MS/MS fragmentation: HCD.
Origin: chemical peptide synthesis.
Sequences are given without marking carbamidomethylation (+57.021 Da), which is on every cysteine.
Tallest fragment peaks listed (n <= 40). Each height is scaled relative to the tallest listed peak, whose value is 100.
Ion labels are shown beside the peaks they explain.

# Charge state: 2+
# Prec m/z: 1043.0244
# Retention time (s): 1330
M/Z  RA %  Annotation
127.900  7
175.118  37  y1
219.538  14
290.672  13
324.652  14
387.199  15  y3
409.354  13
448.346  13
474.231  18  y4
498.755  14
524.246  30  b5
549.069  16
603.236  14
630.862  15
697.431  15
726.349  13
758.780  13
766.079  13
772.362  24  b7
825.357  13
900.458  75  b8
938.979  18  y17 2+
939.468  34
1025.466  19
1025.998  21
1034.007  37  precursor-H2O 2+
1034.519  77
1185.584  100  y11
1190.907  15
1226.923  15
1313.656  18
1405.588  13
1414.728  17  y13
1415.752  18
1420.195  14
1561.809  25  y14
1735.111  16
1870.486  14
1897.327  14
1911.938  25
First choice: AHSEVFTKPSGQQTLSPDR, 90%
PTMs: none
Precursor error: +2.7 ppm
Cleavages seen: 8 of 18
Residues whose order the peaks leave open: A1-H2, S3-V5, P9-L15, P17-D18